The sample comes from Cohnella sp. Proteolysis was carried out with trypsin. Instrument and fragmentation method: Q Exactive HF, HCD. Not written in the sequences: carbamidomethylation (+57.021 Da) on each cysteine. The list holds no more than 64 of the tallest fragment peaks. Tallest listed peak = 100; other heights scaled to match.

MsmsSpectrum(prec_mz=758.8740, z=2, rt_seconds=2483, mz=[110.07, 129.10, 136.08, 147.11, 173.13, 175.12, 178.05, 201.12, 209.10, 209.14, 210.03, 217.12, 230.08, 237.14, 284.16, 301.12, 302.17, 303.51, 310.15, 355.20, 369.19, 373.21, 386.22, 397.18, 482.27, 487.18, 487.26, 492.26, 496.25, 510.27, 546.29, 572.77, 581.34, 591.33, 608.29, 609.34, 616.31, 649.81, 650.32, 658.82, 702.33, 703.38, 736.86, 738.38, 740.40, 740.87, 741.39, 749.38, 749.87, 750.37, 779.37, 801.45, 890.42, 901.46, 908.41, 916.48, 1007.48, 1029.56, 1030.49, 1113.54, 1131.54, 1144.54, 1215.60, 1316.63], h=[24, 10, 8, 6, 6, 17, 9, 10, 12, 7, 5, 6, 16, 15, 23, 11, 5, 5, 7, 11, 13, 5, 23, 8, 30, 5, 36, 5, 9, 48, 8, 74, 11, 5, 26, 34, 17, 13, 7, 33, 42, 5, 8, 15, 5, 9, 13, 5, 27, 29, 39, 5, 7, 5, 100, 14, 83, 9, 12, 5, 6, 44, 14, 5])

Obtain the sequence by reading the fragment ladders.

Precursor: m/z 758.8740; charge: 2+; neutral mass: 1515.733 Da.

Reading from the C-terminal end, the y series starts at water plus a proton (19.018):
y1 175.12: +156.10 = R
y3 386.22: +211.10 = a gap that fits N + P (order open)
y4 487.26: +101.04 = T
y5 616.31: +129.05 = E
y6 779.37: +163.06 = Y
y7 908.41: +129.04 = E
y8 1007.48: +99.07 = V
y9 1144.54: +137.06 = H
y11 1316.63: +172.09 = a gap that fits A + T (order open)
What is left from the last y ion to MH+: 200.11 = a gap that fits L/I + S, or T + V (order open)

Stepping through the b ions from the N-terminus, beginning from a proton (1.007):
b2 201.12: +200.11 = a gap that fits L/I + S, or T + V (order open)
b3 302.17: +101.05 = T
b4 373.21: +71.04 = A
b5 510.27: +137.06 = H
b6 609.34: +99.07 = V
b7 738.38: +129.04 = E
b9 1030.49: +292.11 = a gap that fits E + Y (order open)
b10 1131.54: +101.05 = T
Remaining mass between the last b ion and MH+ - H2O: 367.19 = an unread stretch

What the steps support is (200.11 Da)TAHVEYET(211.10 Da)R; they leave the rest open.

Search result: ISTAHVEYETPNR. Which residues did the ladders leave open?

200.11 = IS (calculated 200.116)
211.10 = PN (calculated 211.096)
The whole peptide comes to 1515.732 Da, against 1515.733 measured.

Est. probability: 99%
Peaks accounted for: 110.07 is Imm-H, 136.08 is Imm-Y, 173.13 is a2, 175.12 is y1, 201.12 is b2, 209.10 is int(AH), 209.14 is int(HV-CO), 237.14 is int(HV), 284.16 is b3-H2O, 302.17 is b3, 310.15 is int(TAH), 355.20 is b4-H2O, 369.19 is y3-NH3, 373.21 is b4, 386.22 is y3, 397.18 is int(STAH), 482.27 is a5, 487.26 is y4, 492.26 is b5-H2O, 510.27 is b5, 572.77 is y9++, 581.34 is a6, 591.33 is b6-H2O, 608.29 is y10++, 609.34 is b6, 616.31 is y5, 649.81 is y11-H2O++, 658.82 is y11++, 702.33 is y12++, 738.38 is b7, 749.87 is precursor-H2O++, 750.37 is precursor-NH3++, 779.37 is y6, 908.41 is y7, 1007.48 is y8, 1030.49 is b9, 1131.54 is b10, 1144.54 is y9, 1316.63 is y11